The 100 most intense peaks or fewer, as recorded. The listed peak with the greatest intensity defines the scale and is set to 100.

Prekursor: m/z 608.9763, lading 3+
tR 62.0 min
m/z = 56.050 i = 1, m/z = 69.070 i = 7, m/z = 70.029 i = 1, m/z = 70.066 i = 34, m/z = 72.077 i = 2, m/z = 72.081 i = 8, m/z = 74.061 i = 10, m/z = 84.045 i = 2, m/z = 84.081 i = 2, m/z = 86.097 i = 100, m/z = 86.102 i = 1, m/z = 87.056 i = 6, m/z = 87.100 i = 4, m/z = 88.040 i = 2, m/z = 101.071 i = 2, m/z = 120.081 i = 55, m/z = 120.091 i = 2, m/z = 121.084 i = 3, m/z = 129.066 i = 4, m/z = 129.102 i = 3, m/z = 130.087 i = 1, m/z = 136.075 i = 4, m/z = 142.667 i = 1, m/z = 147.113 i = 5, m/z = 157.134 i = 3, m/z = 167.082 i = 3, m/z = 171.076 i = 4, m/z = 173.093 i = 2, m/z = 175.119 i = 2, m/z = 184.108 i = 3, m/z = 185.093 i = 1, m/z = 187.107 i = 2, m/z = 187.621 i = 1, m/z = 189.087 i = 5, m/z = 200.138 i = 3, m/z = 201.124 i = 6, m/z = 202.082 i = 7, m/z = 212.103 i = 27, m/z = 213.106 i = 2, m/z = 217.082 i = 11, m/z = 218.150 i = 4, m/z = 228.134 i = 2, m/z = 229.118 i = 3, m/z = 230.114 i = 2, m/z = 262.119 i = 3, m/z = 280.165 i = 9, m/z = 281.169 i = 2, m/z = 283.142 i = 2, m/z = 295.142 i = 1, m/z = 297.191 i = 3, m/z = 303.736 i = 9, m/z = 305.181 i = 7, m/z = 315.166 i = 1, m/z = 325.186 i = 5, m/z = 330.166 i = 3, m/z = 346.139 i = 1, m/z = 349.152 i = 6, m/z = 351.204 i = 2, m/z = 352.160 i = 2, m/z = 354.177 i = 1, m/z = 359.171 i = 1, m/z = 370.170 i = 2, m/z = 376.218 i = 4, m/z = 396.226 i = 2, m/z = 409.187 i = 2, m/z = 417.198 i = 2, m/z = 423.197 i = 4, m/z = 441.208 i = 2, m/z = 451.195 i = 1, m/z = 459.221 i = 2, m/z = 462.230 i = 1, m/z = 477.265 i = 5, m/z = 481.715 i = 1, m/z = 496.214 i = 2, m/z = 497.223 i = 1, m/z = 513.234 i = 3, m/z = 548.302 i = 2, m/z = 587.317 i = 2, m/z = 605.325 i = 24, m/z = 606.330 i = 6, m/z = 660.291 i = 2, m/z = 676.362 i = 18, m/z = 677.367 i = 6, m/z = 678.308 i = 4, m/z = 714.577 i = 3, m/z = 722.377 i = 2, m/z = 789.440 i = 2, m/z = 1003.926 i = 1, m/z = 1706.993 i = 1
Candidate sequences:
#1 TDISNFFPNIAGATASAK: 0.99
Calculated mass: 1823.9054 Da
Precursor mass error: +0.9 ppm
Matched intensity: 81%
Bond coverage: 13 of 17
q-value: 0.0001
Observed mass: 1823.907 Da
Residues the ladder does not order: T1-D2, N5-F6, F7-N9
Ion assignments: {"70.066": "Imm-P", "74.061": "y1++", "84.081": "Imm-K-NH3", "86.097": "Imm-L/I", "87.056": "Imm-N", "87.100": "Imm-L/I 13C", "88.040": "Imm-D", "101.071": "int AG-CO", "120.081": "Imm-F", "121.084": "Imm-F 13C", "129.066": "int AG", "129.102": "y1-H2O", "130.087": "y1-NH3", "147.113": "y1", "173.093": "int AT", "184.108": "int PN-CO", "189.087": "a2", "200.138": "y2-H2O", "201.124": "y2-NH3", "202.082": "int SN", "212.103": "int PN", "213.106": "int PN 13C", "217.082": "b2", "218.150": "y2", "228.134": "int NI", "229.118": "int DI", "230.114": "int GAT", "262.119": "int NF", "295.142": "int FF", "305.181": "y3", "315.166": "int ISN", "325.186": "int PNI", "330.166": "b3", "349.152": "int SNF", "359.171": "int FPN", "376.218": "y4", "396.226": "int PNIA", "409.187": "int NFF", "417.198": "b4", "462.230": "int ISNF", "477.265": "y5", "513.234": "b5-H2O", "548.302": "y6", "587.317": "y7-H2O", "605.325": "y7", "606.330": "y7 13C", "660.291": "b6-H2O", "676.362": "y8", "677.367": "y8 13C", "678.308": "b6", "789.440": "y9"}

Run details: Species: Fructobacillus tropaeoli. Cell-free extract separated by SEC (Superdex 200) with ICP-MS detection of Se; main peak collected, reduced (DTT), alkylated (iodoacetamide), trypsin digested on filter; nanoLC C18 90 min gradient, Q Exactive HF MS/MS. Cleaved with trypsin. MS instrument: Q Exactive HF | fragmentation: HCD.